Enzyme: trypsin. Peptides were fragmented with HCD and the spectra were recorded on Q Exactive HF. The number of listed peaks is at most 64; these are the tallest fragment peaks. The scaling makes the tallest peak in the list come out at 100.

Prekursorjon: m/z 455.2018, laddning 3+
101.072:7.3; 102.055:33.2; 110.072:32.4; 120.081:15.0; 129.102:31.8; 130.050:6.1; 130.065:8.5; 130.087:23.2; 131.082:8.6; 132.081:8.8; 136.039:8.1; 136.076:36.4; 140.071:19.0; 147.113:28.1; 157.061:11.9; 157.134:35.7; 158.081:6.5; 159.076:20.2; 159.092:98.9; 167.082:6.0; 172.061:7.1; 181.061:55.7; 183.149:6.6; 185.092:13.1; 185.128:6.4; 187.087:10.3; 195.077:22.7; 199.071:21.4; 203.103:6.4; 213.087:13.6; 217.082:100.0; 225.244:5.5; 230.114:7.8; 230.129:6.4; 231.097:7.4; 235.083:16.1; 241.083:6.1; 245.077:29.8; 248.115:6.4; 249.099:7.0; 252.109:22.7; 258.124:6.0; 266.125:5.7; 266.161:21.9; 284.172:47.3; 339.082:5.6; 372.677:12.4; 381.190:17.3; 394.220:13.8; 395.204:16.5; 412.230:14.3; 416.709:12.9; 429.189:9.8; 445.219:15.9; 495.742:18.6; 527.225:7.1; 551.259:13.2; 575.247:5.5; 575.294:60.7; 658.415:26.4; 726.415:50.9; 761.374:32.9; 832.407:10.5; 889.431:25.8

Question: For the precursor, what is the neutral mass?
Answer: Computed: 1362.584 Da. Method: (m/z − 1.00728) × 3.

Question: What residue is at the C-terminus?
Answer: K (lysine).

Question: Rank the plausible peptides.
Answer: DEETGAWYQHK
Confidence in the match: 99%

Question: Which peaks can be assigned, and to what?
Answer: imm(Q) = 101.072; imm(E) = 102.055; imm(H) = 110.072; y1-18 = 129.102; y1-17 = 130.087; TG-28 internal = 131.082; imm(Y) = 136.076; y1 = 147.113; TG internal = 159.076; imm(W) = 159.092; ET-28 internal = 203.103; ET-18 internal = 213.087; a2 = 217.082; TGA internal = 230.114; AW-28 internal = 230.129; ET internal = 231.097; b2 = 245.077; AW internal = 258.124; QH internal = 266.125; y2-18 = 266.161; y2 = 284.172; y5-17^2 = 372.677; y5^2 = 381.190; y3-18 = 394.220; y3-17 = 395.204; y3 = 412.230; y6^2 = 416.709; YQH internal = 429.189; y7^2 = 445.219; y8^2 = 495.742; y9-18^2 = 551.259; y4 = 575.294; y5 = 761.374; y6 = 832.407; y7 = 889.431

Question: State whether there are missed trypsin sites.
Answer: No, none.

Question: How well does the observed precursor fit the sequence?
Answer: By calculation the m/z is 455.2020, which means an error of -0.3 ppm.

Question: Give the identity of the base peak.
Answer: That's a2 at m/z 217.082, in other words the first 2 residues (DE), charge 1+, minus CO.